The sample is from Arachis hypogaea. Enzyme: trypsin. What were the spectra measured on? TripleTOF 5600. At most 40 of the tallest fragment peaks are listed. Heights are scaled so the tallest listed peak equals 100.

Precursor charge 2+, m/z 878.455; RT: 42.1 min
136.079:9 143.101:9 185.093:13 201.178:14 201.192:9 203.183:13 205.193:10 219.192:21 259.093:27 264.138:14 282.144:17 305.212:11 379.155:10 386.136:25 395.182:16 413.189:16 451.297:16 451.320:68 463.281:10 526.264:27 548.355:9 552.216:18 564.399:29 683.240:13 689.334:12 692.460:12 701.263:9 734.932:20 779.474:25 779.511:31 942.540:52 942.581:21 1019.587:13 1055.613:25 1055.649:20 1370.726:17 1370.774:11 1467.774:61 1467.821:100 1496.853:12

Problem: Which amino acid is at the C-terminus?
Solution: The residue is lysine (K).

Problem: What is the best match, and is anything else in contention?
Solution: (+42.01)-MDPPSMLYSQLK(+304.21) (confidence 99%)

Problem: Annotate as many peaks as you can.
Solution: y10 (1467.821), y1 (451.320), y5 (942.540), y2 (564.399), b3 (386.136), y6 (1055.649), b5-H2O (552.216), internal PPS (282.144), internal PPSM (413.189), b6-H2O (683.240), internal PS (185.093), internal PPSMLY (689.334), y3 (692.460), whole tag (305.212), y9 (1370.774), b6 (701.263)

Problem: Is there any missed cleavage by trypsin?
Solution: None present.